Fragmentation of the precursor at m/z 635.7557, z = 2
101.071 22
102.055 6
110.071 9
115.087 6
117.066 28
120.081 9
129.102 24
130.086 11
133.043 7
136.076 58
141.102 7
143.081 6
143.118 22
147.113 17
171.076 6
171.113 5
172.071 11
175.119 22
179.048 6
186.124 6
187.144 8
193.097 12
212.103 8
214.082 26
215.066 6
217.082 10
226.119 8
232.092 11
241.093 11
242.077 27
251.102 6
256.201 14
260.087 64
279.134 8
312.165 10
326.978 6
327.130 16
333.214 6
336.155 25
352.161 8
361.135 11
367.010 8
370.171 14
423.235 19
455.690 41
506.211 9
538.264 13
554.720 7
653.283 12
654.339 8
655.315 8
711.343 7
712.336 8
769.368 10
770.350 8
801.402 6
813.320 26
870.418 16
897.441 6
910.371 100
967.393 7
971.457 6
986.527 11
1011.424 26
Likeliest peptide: (+57.02)-SDTPC(+57.02)DDFTR
Match confidence: about even, 60%
Runners-up: SD(+57.02)TPC(+57.02)DDFTR - less likely, 10%
The doubt is over which residue is modified.
Observed mass: 1269.497 Da
Peaks accounted for, taking the likeliest candidate: 910.37 [y7]; 260.09 [b2]; 455.69 [y7^2]; 117.07 [a1]; 242.08 [b2-H2O]; 813.32 [y6]; 1011.42 [y8]; 175.12 [y1]; 423.24 [y3]; 538.26 [y4]; 653.28 [y5]; 361.14 [b3]; 232.09 [a2]; 217.08 [int(DT)]; 120.08 [imm F]; 506.21 [y8^2]; 554.72 [y9-H2O^2]; 133.04 [imm C(cam)]

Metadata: Digestion enzyme: trypsin. Fragmentation by HCD; spectra measured on Q Exactive.